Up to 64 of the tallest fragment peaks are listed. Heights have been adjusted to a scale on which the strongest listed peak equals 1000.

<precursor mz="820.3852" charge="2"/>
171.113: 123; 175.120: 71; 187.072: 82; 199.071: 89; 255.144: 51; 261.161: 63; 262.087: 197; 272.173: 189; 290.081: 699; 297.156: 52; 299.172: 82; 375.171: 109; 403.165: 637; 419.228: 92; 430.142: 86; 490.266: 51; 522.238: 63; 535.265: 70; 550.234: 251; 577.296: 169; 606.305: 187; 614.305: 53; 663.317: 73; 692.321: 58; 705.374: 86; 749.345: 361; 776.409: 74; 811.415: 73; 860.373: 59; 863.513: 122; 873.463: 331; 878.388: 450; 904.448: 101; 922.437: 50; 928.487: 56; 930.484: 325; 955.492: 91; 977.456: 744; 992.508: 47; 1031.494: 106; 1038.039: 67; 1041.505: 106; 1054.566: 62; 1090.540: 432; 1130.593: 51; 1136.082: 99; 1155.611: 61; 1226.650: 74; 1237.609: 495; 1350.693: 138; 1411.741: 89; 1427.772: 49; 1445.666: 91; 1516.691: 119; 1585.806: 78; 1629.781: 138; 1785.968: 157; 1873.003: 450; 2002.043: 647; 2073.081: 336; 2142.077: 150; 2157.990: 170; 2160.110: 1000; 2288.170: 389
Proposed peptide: C[Carbamidomethyl]EIFIVEGDSAGGSAK
How sure: firm, 99%
Modified residues: carbamidomethylation on C1; Calculated monoisotopic mass: 1638.7559 Da; Precursor error: -0.1 ppm; Intensity explained: 43%; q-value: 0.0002; Protein match: DNA gyrase subunit B (gyrBR2, A0ABY3Z3I6); Protein positions: 463-478; Protein's organism: Streptomyces rimosus; Neutral mass: 1638.756 Da; Stretches of unproven order: C1-E2, G12-K16
What each peak is:
187.072 EG internal
261.161 IF internal
262.087 a2
290.081 b2
375.171 y9++
403.165 b3
419.228 y5
490.266 y6
522.238 a4
550.234 b4
577.296 y7
663.317 b5
692.321 y8
749.345 y9
860.373 y10-H2O
878.388 y10
977.456 y11
1090.540 y12
1237.609 y13
1350.693 y14

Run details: The origin of the sample is Streptomyces rimosus subsp. rimosus. Experimental condition: material: cells. The digest was prepared with trypsin. The mass spectrometer used for acquisition was Q Exactive HF. Where isotope peaks gave a fragment's charge, it was converted to its singly charged m/z.